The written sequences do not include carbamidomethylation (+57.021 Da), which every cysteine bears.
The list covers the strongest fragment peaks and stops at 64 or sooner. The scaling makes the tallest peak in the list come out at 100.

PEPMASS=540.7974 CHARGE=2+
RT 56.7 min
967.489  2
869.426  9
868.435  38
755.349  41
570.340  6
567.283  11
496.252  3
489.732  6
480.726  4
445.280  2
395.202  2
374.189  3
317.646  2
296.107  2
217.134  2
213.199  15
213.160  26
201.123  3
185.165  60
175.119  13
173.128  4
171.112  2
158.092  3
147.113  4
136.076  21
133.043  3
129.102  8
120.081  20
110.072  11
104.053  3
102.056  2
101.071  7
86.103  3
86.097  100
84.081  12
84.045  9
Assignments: {"y(1) +R": 175.12, "y(3) +YG": 395.20, "y(4) +T": 496.25, "y(5) +A": 567.28, "y(7) +GM": 755.35, "y(8) +I": 868.44, "b(2) +IV": 213.16, "y(1)-NH3": 158.09, "a(2)": 185.17, "int. IG": 171.11, "Imm-L/I": 86.10, "Imm-M": 104.05, "Imm-Y": 136.08}
Sequence: IVIGMATYGR
How sure: almost certain
Mods: none; Theoretical neutral mass: 1079.5798 Da; Share of listed intensity explained: 70%; Bond coverage: 6 of 9; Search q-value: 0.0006; Precursor neutral mass: 1079.580 Da

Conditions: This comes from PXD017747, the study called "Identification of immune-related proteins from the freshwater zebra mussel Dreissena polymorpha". The sample is from Dreissena polymorpha. Protein cleavage by trypsin. The peptides were measured on Q Exactive HF.